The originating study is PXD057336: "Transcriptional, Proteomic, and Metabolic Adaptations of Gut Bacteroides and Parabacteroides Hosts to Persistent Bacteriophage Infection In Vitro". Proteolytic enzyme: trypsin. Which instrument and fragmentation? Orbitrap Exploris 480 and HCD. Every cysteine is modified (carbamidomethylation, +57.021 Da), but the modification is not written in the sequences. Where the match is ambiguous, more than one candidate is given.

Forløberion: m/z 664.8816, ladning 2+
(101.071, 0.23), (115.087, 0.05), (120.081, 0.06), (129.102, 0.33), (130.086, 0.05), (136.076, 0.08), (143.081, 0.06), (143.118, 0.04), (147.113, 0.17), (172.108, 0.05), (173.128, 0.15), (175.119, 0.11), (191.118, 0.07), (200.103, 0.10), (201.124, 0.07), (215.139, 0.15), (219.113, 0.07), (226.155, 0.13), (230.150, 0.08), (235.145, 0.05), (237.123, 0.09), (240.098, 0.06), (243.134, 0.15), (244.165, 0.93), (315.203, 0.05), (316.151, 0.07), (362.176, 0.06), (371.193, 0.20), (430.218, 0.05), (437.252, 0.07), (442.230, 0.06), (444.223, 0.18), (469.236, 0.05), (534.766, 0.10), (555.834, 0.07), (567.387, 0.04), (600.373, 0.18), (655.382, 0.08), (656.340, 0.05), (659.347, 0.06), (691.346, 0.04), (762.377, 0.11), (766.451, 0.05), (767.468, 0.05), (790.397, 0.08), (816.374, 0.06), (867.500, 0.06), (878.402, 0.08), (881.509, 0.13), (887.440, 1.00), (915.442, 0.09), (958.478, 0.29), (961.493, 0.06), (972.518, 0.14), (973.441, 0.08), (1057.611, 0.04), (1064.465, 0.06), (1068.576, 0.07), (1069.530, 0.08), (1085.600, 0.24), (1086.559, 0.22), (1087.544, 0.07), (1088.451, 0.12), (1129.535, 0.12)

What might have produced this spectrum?
AFTKNEAPLIPK
How sure: confident
Alternatives: none in contention

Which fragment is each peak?
y1 147.113, y2 244.165, y5 567.387, y7 767.468, y8 881.509, y10++ 555.834, b2 219.113, b6 691.346, b7 762.377, b8++ 430.218, b9 972.518, b10 1085.600, y1-H2O 129.102, y1-NH3 130.086, y2-H2O 226.155, b10-NH3 1068.576, a2 191.118, a10 1057.611, imm F 120.081
Probable co-eluting peptide: LEQAPMNEIQR, charge 2, m/z 664.84; its peaks: y1 175.119, b2 243.134, b3 371.193, b4 442.230, y5 659.347, y7 887.440, y8 958.478